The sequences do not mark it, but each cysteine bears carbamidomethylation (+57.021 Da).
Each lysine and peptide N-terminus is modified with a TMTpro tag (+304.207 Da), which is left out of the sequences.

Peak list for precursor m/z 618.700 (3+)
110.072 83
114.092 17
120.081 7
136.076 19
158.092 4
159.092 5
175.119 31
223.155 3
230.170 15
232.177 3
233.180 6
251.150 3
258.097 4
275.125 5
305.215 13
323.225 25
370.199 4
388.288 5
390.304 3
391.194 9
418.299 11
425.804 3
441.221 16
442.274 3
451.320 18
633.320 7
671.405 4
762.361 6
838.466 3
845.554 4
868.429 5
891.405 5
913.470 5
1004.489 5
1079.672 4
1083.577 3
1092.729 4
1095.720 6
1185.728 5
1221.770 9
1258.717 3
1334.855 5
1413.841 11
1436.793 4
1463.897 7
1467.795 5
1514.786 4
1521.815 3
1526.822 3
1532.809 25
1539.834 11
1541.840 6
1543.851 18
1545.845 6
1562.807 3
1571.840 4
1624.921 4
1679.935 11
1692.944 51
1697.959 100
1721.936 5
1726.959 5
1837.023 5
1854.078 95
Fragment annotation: y1-NH3 at 158.092, y1 at 175.119, cleaved tag at 305.215, a1 at 390.304, y3 at 391.194, b1 at 418.299, b2^2 at 425.804, y5 at 633.320, y6 at 762.361, y7 at 891.405, y8 at 1004.489, b4 at 1092.729, b5 at 1221.770, b6 at 1334.855, y9 at 1436.793, b7 at 1463.897, precursor at 1854.078
Matches:
- LKIEELESER - 0.90
Modifications: only the fixed ones
Molecular formula: C69[13C]14H142N16[15N]4O26
Calculated monoisotopic mass: 1853.0755 Da
Matched intensity: 28%
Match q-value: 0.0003
Protein: Mitotic spindle assembly checkpoint protein MAD1-like (LOC103059674, A0A9F2R1W2)
Location: 174-183
Measured neutral mass: 1853.078 Da

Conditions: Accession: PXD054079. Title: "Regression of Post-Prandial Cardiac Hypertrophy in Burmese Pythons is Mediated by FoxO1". The analysed material came from Python bivittatus. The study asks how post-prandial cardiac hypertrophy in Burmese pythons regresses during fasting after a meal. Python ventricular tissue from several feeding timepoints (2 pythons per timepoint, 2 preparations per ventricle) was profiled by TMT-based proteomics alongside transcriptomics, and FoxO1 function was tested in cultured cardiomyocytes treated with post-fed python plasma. Proteins were proteolysed with trypsin. Data were collected on Q Exactive HF-X. The software merged each recognised isotope cluster into one peak at charge 1.